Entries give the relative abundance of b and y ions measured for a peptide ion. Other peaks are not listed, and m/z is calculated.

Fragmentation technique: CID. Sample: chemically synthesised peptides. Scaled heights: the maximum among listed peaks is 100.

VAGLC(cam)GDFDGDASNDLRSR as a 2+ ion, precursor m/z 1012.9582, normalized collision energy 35
517.255 2 y9²⁺
531.336 44 y4
545.765 19 y10²⁺
558.270 3 b6
603.279 3 y11²⁺
673.297 24 b7
676.813 37 y12²⁺
734.327 3 y13²⁺
760.406 7 y6
762.837 14 y14²⁺
820.366 8 b8
842.853 8 y15²⁺
847.438 12 y7
882.386 8 b17²⁺
899.395 12 y16²⁺
918.475 86 y8
925.902 5 b18²⁺
927.905 14 y17²⁺
935.393 61 b9
963.424 31 y18²⁺
992.414 22 b10
1033.502 3 y9
1090.524 100 y10
1107.441 47 b11
1178.478 7 b12
1205.551 3 y11
1352.619 37 y12
1379.553 2 b14
1494.580 29 b15
1524.667 2 y14
1763.765 3 b17
1850.797 3 b18

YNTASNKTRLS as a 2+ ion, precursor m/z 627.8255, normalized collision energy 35
219.134 1 y2
278.114 33 b2
375.235 21 y3
379.161 18 b3
403.230 7 y7²⁺
438.749 10 y8²⁺
450.198 5 b4
476.283 69 y4
489.272 95 y9²⁺
518.762 100 b9²⁺
537.230 23 b5
546.294 52 y10²⁺
575.304 77 b10²⁺
604.378 40 y5
651.273 4 b6
718.421 40 y6
779.368 5 b7
805.453 95 y7
876.490 62 y8
880.416 10 b8
977.537 52 y9
1036.517 1 b9
1091.580 3 y10

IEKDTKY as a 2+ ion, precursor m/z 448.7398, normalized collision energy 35
182.081 36 y1
243.134 38 b2
310.176 9 y2
327.676 17 y5²⁺
358.203 41 b6²⁺
371.229 9 b3
392.198 11 y6²⁺
411.224 67 y3
486.256 80 b4
526.251 21 y4
587.304 17 b5
654.346 100 y5
715.398 45 b6
783.388 23 y6

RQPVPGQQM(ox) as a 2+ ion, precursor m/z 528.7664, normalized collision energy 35
285.167 5 b2
294.112 2 y2
446.243 3 b8²⁺
479.192 2 y4
481.288 100 b4
576.245 92 y5
578.341 2 b5
635.362 2 b6
763.421 8 b7
772.366 7 y7
891.480 7 b8

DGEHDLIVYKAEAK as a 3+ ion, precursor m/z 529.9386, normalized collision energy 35
173.056 2 b2
218.150 42 y2
273.666 2 y5²⁺
302.098 3 b3
347.193 2 y3
355.198 14 y6²⁺
390.680 3 b7²⁺
404.732 19 y7²⁺
418.230 19 y4
439.157 7 b4
440.214 4 b8²⁺
461.274 5 y8²⁺
517.816 30 y9²⁺
521.746 26 b9²⁺
546.325 12 y5
554.184 9 b5
575.329 13 y10²⁺
585.793 3 b10²⁺
621.312 8 b11²⁺
643.859 38 y11²⁺
667.268 19 b6
685.833 100 b12²⁺
708.380 6 y12²⁺
709.388 32 y6
721.352 11 b13²⁺
736.891 9 y13²⁺
780.352 37 b7
808.456 18 y7
879.421 34 b8
1042.484 19 b9

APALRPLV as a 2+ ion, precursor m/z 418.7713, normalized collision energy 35
169.097 11 b2
240.134 5 b3
328.223 9 y3
334.726 6 y6²⁺
353.218 12 b4
360.232 15 b7²⁺
383.253 100 y7²⁺
484.324 13 y4
509.319 9 b5
597.408 13 y5
668.445 41 y6
719.456 4 b7
765.498 3 y7

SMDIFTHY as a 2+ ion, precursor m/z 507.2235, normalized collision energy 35
182.081 59 y1
219.080 29 b2
284.132 2 y4²⁺
319.140 11 y2
334.107 20 b3
340.674 2 y5²⁺
398.187 4 y6²⁺
416.687 59 b7²⁺
420.188 21 y3
447.191 31 b4
463.707 11 y7²⁺
567.256 53 y4
594.259 7 b5
680.340 19 y5
695.307 5 b6
795.367 100 y6
832.366 54 b7

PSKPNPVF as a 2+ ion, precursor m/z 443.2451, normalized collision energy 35
166.086 5 y1
185.092 1 b2
311.171 3 b6²⁺
313.187 2 b3
351.203 3 y6²⁺
360.706 100 b7²⁺
362.207 4 y3
524.283 4 b5
573.303 3 y5
701.398 3 y6
720.404 7 b7
788.430 4 y7

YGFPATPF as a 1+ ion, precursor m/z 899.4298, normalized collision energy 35
263.139 3 y2
364.187 3 y3
532.277 31 y5
536.250 4 b5
637.298 100 b6
679.345 8 y6
734.351 9 b7